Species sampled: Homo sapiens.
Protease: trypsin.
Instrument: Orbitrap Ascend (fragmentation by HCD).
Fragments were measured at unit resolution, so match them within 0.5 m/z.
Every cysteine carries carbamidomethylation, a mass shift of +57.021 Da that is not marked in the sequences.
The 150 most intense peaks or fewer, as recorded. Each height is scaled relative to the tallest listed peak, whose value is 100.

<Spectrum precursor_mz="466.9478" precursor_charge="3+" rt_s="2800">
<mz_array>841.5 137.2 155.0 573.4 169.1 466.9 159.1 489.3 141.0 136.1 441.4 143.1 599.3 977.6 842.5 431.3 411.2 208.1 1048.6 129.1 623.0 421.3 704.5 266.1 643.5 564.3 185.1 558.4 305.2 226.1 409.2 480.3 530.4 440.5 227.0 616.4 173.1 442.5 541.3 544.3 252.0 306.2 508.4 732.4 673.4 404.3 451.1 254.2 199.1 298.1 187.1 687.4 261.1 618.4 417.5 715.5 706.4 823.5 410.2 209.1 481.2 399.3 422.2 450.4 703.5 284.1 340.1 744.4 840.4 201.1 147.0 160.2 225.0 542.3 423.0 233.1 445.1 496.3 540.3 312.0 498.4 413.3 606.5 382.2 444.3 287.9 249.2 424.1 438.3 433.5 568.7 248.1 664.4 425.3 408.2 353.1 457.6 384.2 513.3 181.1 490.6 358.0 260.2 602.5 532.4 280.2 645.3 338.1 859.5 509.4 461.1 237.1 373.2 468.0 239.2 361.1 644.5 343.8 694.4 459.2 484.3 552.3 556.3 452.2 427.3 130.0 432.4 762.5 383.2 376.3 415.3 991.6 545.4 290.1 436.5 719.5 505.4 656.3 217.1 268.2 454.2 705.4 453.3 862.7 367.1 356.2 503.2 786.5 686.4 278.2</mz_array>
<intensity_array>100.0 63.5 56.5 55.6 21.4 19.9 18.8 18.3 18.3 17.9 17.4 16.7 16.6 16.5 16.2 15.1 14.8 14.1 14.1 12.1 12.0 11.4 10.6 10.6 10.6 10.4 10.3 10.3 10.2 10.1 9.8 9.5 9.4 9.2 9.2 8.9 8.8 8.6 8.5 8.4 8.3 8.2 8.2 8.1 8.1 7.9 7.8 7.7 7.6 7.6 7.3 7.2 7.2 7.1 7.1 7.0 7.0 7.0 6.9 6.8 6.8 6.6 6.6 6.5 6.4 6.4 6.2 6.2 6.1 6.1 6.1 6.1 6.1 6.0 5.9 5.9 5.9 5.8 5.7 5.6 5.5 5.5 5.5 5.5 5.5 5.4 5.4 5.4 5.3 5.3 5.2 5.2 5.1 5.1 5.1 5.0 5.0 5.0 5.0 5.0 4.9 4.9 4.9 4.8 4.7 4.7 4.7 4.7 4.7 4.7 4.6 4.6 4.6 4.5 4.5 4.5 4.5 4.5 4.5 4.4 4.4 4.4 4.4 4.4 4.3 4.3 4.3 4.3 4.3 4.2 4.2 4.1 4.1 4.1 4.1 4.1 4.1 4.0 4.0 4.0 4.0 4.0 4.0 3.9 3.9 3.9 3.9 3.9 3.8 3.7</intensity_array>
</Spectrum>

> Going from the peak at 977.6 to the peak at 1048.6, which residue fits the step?
Between the peaks lies a gap of 71.0, matching alanine (A), for which the residue mass is 71.0.

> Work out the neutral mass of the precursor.
It is 1397.822 Da, since (m/z − 1.00728) × 3 gives that value.

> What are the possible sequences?
GPVPAK(+8.01)PTVLFEK(+8.01)
Est. probability: 99%
Other possibilities: none

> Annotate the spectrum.
137.2 y1-H2O, 155.0 b2 or y1, 226.1 a3, 254.2 b3, 284.1 y2, 421.3 y7 2+, 431.3 y3, 432.4 y3 isotope, 489.3 y8 2+, 544.3 y4, 558.4 b6 or b11 2+, 573.4 y10 2+, 623.0 y11 2+ or b12 2+, 643.5 y5, 644.5 y5 isotope, 744.4 y6, 841.5 y7, 842.5 y7 isotope, 977.6 y8, 1048.6 y9